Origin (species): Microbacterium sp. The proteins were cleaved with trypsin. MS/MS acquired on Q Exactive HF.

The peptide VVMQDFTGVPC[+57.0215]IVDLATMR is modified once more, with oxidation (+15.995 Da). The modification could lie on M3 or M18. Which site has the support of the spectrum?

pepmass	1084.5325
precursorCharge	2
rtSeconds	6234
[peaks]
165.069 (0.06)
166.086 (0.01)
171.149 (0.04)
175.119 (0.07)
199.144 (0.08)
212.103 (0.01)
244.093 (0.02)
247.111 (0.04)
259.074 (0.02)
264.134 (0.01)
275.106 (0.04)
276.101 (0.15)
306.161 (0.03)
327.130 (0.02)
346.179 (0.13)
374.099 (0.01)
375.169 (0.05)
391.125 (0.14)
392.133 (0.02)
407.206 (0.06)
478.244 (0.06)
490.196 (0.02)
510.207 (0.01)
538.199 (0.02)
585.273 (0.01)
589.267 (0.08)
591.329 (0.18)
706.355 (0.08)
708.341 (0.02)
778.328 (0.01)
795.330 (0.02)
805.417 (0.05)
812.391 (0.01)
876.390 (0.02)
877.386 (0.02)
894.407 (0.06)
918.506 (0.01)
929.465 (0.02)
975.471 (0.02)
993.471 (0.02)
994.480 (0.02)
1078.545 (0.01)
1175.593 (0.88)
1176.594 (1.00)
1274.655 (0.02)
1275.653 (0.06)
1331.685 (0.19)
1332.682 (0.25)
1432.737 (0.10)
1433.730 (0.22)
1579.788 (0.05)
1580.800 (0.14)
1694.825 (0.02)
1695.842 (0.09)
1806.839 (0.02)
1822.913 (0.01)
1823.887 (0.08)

The modification resides on M3; written in full, VVM[+15.9949]QDFTGVPC[+57.0215]IVDLATMR. A fit to y5 at 591.329, y10 at 1175.593 and y12 at 1331.685 is obtained with M3 and not with M18.

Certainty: 0.99
Fragment assignments: 1176.594 (y10 M+1); 1175.593 (y10); 1332.682 (y12 M+1); 1331.685 (y12); 591.329 (y5); 276.101 (internal-M[+15.9949]Q); 346.179 (b3); 1432.737 (y13); 199.144 (b2); 706.355 (y6); 589.267 (b5); 175.119 (y1); 894.407 (b8); 478.244 (y4); 407.206 (y3); 375.169 (internal-VM[+15.9949]Q); 1579.788 (y14); 805.417 (y7); 171.149 (a2); 247.111 (internal-VM[+15.9949]); 306.161 (y2); 490.196 (internal-VM[+15.9949]QD); 877.386 (b8-NH3); 1274.655 (y11); 538.199 (internal-M[+15.9949]QDF); 876.390 (b8-H2O); 244.093 (internal-QD); 708.341 (y13-NH3²⁺); 994.480 (b9 M+1); 1694.825 (y15); 993.471 (b9); 975.471 (b9-H2O); 1822.913 (y16); 585.273 (internal-PC[+57.0215]IVD); 1078.545 (y9); 918.506 (y8)